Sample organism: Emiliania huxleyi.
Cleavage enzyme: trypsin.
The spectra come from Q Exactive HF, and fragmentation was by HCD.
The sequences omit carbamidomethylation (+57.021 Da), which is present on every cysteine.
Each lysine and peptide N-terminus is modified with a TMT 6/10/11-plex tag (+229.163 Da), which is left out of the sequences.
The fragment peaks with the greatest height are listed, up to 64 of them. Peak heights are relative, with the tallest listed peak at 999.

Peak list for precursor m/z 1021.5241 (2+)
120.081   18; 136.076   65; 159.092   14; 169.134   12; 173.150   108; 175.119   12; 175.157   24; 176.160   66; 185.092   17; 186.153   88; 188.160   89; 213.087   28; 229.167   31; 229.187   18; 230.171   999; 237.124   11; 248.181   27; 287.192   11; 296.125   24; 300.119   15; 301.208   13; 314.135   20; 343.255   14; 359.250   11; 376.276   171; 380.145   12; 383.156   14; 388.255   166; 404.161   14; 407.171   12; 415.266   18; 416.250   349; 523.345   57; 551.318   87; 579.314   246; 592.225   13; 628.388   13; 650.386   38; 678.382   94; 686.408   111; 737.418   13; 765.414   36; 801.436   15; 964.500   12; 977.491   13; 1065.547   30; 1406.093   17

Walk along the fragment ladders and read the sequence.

Converting the precursor at m/z 1021.5241 (2+) to neutral mass gives 2041.034 Da.

y series (read from the C-terminus; start 19.018, water plus a proton):
y1 376.276: +357.258 = K(+229.16)
y2 523.345: +147.069 = F
y3 686.408: +163.063 = Y
y4 801.436: +115.028 = D
y5 964.500: +163.064 = Y
y6 1065.547: +101.047 = T
From: last y ion; to: whole peptide (MH+); difference: 976.49 = a stretch that the mass alone does not identify

For the b series, read from the N-terminus and start from a proton (1.007):
b1 416.250: +415.243 = W with the terminal +229.16
b2 579.314: +163.064 = Y
b3 678.382: +99.068 = V
b4 765.414: +87.032 = S
b6 977.491: +212.077 = a gap that fits D + P (order open)

Reading, N- to C-terminus: WYVS{212.077}TYDYFK (unresolved stretches are given as masses).

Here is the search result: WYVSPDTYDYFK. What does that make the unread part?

PD weighs 212.080, for the gap of 212.077.
Total: 2041.024 Da calculated, 2041.034 Da from the precursor.

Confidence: 0.99
Fragment annotation: 376.28 -> y1, 523.35 -> y2, 686.41 -> y3, 801.44 -> y4, 964.50 -> y5, 1065.55 -> y6, 416.25 -> b1, 579.31 -> b2, 678.38 -> b3, 765.41 -> b4, 977.49 -> b6, 359.25 -> y1-NH3, 388.26 -> a1, 551.32 -> a2, 650.39 -> a3, 737.42 -> a4, 185.09 -> int(SP), 213.09 -> int(PD), 296.13 -> int(PDT-H2O), 300.12 -> int(SPD), 314.14 -> int(PDT), 380.15 -> int(DTY), 592.23 -> int(PDTYD), 120.08 -> immonium F, 136.08 -> immonium Y, 159.09 -> immonium W, 230.17 -> cleaved tag